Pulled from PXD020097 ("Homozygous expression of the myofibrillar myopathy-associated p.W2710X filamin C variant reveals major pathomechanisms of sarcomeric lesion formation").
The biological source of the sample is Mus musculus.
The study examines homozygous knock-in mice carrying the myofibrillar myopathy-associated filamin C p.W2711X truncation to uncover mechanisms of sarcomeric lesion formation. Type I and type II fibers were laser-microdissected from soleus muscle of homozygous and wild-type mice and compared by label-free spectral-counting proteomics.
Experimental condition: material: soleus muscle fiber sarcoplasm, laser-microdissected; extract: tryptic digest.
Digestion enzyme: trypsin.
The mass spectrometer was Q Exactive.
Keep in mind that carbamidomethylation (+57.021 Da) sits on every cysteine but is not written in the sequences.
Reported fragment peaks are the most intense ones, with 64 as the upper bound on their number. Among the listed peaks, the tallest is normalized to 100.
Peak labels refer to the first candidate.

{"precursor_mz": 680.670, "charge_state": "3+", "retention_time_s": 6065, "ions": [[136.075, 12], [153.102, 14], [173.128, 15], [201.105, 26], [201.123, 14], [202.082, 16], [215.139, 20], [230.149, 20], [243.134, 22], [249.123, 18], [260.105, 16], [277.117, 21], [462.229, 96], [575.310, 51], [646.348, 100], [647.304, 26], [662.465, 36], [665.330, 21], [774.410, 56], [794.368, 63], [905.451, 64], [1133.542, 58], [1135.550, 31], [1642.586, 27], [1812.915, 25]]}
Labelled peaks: y4 = 462.23, y5 +I = 575.31, y6 +A = 646.35, y7 +Q = 774.41, y8 +M = 905.45, y10 +PM = 1133.54, b2 +IE = 243.13, b5 +FEQ = 647.30, b6 +F = 794.37, b9 +LPM = 1135.55, a2 = 215.14, int(IS-CO) = 173.13, int(IS) = 201.12, int(SN) = 202.08, int(EF-CO) = 249.12, int(MQ) = 260.11, int(EF) = 277.12
Peptide matches:
#1 IEFEQFLPMMQAISNNK, 0.99
Calculated mass: 2038.9856 Da | Intensity explained: 79% | From protein: Myosin light chain 1/3, skeletal muscle isoform (Myl1, P05977) | Location: 102-118 | Observed mass: 2038.988 Da | Order taken from the database: I1-E2, F3-Q5, P8-M9, S14-K17